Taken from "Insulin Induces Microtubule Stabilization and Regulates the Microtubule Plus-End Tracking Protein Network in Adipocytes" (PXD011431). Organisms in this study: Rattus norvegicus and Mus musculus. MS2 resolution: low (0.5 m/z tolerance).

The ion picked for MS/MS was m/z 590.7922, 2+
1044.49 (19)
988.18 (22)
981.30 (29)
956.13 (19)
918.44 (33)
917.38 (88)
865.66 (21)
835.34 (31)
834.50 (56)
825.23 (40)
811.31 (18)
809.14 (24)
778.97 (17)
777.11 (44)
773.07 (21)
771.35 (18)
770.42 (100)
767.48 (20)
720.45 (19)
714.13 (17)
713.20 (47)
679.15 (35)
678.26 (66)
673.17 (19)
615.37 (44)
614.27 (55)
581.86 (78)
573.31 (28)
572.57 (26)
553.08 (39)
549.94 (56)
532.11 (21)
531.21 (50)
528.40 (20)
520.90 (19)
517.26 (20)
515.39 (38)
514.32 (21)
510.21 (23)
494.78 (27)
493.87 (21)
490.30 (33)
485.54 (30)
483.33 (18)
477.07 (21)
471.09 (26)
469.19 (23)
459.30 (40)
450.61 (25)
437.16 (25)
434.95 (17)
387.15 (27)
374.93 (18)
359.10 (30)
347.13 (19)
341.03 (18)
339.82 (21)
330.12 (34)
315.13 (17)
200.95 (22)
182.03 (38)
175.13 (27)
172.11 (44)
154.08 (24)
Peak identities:
581.86 p-H2O++
678.26 y5
834.50 y7
531.21 y4
172.11 a2
777.11 y6
182.03 b2-H2O
679.15 y5 isotope
330.12 b3-NH3
835.34 y7 isotope
981.30 y8
387.15 b4-NH3
175.13 y1
532.11 y4 isotope
339.82 y5++
347.13 b3
Rank 1: QAFGVM(+15.99)NELR
Chance of being right: 99%
Elemental formula: C50H81N15O16S
Explained intensity: 31%
Stretches of unproven order: Q1-A2, N7-L9